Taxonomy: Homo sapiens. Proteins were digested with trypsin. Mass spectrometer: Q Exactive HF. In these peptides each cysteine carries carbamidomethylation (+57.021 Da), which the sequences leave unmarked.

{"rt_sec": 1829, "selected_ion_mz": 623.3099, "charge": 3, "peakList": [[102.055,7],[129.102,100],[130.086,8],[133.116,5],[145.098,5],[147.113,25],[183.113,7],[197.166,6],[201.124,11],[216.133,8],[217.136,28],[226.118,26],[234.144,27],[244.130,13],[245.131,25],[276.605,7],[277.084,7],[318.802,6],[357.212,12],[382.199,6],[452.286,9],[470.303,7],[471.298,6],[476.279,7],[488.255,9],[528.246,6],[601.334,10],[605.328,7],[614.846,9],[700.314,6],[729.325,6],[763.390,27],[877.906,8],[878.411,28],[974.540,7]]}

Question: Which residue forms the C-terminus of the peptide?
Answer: Lysine, written K.

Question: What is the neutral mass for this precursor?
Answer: 1866.908 Da, which is the difference m/z − 1.00728 multiplied by 3.

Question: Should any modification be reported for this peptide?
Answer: Yes. Modification entry: oxidation on M8.

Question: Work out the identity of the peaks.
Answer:
imm E	102.055
y1-H2O	129.102
y1-NH3	130.086
y1	147.113
a2	201.124
y2-H2O	216.133
internal LM-CO	217.136
y2	234.144
internal DK	244.130
internal LM	245.131
internal EM[+15.9949]	277.084
b3	357.212
y7++	382.199
b4-H2O	452.286
b4	470.303
y4	476.279
internal DKLM	488.255
b5	601.334
y5	605.328
y7	763.390
y15++	877.906
y8	878.411

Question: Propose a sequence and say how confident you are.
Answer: IDKLMIEM[+15.9949]DGTENKSK (90%) or IDKLM[+15.9949]IEMDGTENKSK (10%)

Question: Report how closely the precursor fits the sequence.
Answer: theoretical_mz=623.3095; error=+0.6 ppm.